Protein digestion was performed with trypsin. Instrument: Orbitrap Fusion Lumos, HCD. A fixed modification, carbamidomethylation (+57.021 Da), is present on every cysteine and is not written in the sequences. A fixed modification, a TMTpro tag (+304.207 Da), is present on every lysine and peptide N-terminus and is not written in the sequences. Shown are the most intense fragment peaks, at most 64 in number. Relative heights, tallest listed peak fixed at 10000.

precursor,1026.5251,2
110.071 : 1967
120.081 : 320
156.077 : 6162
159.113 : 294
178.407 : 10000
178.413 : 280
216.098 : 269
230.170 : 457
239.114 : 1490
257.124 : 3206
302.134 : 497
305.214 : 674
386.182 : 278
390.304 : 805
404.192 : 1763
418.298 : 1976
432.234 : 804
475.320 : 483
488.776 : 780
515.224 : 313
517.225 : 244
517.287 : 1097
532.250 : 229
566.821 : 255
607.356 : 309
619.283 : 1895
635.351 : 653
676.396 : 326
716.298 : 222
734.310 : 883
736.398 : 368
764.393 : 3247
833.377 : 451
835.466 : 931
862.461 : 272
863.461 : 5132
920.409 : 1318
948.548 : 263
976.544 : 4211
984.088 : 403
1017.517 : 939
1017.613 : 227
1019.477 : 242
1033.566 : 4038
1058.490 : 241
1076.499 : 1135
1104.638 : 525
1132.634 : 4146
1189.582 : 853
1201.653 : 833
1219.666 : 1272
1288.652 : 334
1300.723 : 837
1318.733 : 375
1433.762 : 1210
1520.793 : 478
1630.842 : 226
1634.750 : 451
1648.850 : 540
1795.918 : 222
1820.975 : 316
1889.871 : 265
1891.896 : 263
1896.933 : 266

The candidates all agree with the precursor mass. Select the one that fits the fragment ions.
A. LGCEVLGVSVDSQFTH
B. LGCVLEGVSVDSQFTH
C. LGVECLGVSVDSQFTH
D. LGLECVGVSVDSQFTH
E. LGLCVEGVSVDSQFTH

The answer is A. Ion types: b and y; matched: 27 for A, 24 for B, 25 for C, 23 for D and 23 for E.

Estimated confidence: 99%
Identified fragments: immonium H at 110.071 | immonium F at 120.081 | y1 at 156.077 | int(SQ) at 216.098 | y2-H2O at 239.114 | y2 at 257.124 | int(SVD) at 302.134 | whole tag at 305.214 | y3-H2O at 386.182 | a1 at 390.304 | y3 at 404.192 | b1 at 418.298 | b2 at 475.320 | y4-NH3 at 515.224 | y4 at 532.250 | a3 at 607.356 | y5 at 619.283 | b3 at 635.351 | y6-H2O at 716.298 | y6 at 734.310 | a4 at 736.398 | b4 at 764.393 | y7 at 833.377 | a5 at 835.466 | b5 at 863.461 | y8 at 920.409 | a6 at 948.548 | b6 at 976.544 | precursor-H2O^2 at 1017.517 | y9 at 1019.477 | b7 at 1033.566 | y10-H2O at 1058.490 | y10 at 1076.499 | a8 at 1104.638 | b8 at 1132.634 | y11 at 1189.582 | b9-H2O at 1201.653 | b9 at 1219.666 | y12 at 1288.652 | b10-H2O at 1300.723 | b10 at 1318.733 | b11 at 1433.762 | b12 at 1520.793 | b13-H2O at 1630.842 | y15 at 1634.750 | b13 at 1648.850 | b14 at 1795.918